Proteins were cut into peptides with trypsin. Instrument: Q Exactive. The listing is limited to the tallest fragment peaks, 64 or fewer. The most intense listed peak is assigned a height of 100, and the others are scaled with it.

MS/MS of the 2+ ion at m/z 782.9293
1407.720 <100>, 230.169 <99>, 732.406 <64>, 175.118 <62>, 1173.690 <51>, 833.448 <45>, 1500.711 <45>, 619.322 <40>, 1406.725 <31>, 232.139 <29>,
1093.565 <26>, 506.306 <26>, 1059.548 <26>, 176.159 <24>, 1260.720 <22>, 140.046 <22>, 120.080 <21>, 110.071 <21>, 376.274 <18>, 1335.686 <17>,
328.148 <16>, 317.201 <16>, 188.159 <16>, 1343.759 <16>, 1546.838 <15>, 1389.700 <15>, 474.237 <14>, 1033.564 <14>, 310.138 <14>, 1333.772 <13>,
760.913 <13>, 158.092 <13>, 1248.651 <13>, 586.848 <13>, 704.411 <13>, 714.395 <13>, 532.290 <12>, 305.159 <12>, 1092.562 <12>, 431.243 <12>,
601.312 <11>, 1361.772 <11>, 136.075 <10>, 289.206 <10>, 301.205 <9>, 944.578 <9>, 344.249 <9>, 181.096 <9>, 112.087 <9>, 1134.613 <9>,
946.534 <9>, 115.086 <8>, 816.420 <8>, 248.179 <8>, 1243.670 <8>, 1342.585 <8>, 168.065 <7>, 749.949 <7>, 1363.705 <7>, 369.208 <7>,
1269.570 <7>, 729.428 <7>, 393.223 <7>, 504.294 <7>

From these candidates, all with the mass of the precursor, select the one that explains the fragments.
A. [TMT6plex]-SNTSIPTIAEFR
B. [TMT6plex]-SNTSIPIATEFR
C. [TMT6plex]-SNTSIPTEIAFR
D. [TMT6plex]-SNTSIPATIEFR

C fits best. Compare the matched b and y ions: 12 for A, 12 for B, 15 for C and 12 for D.

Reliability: near certain
Fragment matches:
m/z 112.087: imm R-NH3
m/z 120.080: imm F
m/z 158.092: y1-NH3
m/z 175.118: y1
m/z 230.169: whole tag
m/z 289.206: a1
m/z 305.159: y2-NH3
m/z 310.138: internal-PTE-H2O
m/z 317.201: b1
m/z 328.148: internal-PTE
m/z 393.223: y3
m/z 431.243: b2
m/z 504.294: a3
m/z 506.306: y4
m/z 532.290: b3
m/z 601.312: b4-H2O
m/z 619.322: b4
m/z 704.411: a5
m/z 714.395: b5-H2O
m/z 732.406: b5
m/z 816.420: y7-NH3
m/z 833.448: y7
m/z 946.534: y8
m/z 1033.564: y9
m/z 1059.548: b8
m/z 1134.613: y10
m/z 1243.670: b10
m/z 1248.651: y11